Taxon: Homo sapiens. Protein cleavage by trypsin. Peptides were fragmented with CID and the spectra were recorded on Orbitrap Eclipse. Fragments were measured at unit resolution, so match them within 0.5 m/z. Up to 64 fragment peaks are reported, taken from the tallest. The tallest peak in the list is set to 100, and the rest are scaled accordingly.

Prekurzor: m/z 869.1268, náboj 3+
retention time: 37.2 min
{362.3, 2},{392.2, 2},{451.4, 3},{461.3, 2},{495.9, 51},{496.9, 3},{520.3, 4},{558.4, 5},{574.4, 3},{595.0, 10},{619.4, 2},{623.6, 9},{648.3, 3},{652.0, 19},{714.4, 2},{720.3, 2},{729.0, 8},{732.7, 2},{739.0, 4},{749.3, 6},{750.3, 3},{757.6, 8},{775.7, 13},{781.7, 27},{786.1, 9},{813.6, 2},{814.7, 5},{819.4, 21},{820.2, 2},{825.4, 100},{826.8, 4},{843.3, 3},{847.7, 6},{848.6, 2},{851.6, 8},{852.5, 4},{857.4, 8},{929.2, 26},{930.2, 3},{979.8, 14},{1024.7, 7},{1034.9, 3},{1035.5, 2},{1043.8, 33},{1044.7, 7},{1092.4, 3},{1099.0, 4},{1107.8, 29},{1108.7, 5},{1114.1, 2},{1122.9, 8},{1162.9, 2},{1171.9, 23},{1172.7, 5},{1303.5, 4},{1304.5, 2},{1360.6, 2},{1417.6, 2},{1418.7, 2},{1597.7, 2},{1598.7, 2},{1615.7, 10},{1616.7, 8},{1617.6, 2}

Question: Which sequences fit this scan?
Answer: (tmtpro)-GPVK(tmtpro)PTGGPGGGGTQTQQQMN [0.99]

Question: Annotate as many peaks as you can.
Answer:
mz,ion
362.3,b1
392.2,y3
495.9,b4 2+
520.3,y4
558.4,b3
595.0,b6 2+
623.6,b7 2+
648.3,y5
652.0,b8 2+
729.0,b10 2+
749.3,y6
750.3,y6 M+1
757.6,b11 2+
786.1,b12 2+
814.7,b13 2+
825.4,b20 3+
929.2,b15 2+
979.8,b16 2+
1024.7,y18 2+
1035.5,y9
1043.8,b17 2+
1092.4,y10
1107.8,b18 2+
1122.9,y20 2+
1171.9,b19 2+
1303.5,y13
1304.5,y13 M+1
1360.6,y14
1417.6,y15
1418.7,y15 M+1
1597.7,y17-H2O
1598.7,y17-NH3
1615.7,y17
1616.7,y17 M+1

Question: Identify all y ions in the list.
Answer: y3, y4, y5, y6, y9, y10, y13, y14, y15, y17, y18 and y20.

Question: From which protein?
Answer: Probable ATP-dependent RNA helicase DDX6 (DDX6, P26196), residues 23 to 43.

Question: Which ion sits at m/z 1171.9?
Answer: Identity of m/z 1171.9: b19 2+ - the first 19 residues (GPVKPTGGPGGGGTQTQQQ), charge 2+.